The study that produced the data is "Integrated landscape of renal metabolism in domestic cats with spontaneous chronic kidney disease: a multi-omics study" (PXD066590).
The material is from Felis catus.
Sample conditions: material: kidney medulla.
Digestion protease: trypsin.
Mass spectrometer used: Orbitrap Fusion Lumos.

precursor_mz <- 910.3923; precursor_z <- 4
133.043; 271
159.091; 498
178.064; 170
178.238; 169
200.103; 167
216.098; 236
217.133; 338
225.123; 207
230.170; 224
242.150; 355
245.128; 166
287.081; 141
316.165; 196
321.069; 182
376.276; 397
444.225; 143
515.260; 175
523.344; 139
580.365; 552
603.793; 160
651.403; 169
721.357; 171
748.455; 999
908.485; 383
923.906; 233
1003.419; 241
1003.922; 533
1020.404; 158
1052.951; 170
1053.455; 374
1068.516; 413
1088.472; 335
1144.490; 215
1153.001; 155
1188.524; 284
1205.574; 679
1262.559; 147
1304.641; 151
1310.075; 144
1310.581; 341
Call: LQSGAWGC(+57.02)C(+57.02)PFAQAVC(+57.02)C(+57.02)EDHVHC(+57.02)C(+57.02)PAGFK(+229.16)
ID confidence: confident
Alternative assignments: none close
Precursor error: -1.2 ppm | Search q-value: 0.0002 | From protein: G-protein coupled receptors family 2 profile 1 domain-containing protein (GRN, A0ABI7ZKN1) | Protein positions: 373-401 | Organism: Felis catus | Measured neutral mass: 3637.540 Da
Assigned peaks:
748.455,y5
1205.574,y8
580.365,y3
1003.922,y14²⁺ iso1
159.091,immonium W
1068.516,y7
376.276,y1
908.485,y6
1053.455,y15²⁺ iso1
242.150,b2
1310.581,y20²⁺ iso1
217.133,internal PF-CO
1088.472,y16²⁺
133.043,immonium C(cam)
1003.419,y14²⁺
216.098,internal QS
230.170,whole tag
225.123,b2-NH3
316.165,internal PFA
321.069,internal C(+57.02)C(+57.02)
515.260,internal PFAQA
721.357,y10²⁺
1052.951,y15²⁺
651.403,y4
200.103,internal AQ
245.128,internal PF
1020.404,b9
1304.641,y9
1310.075,y20²⁺
444.225,internal PFAQ
523.344,y2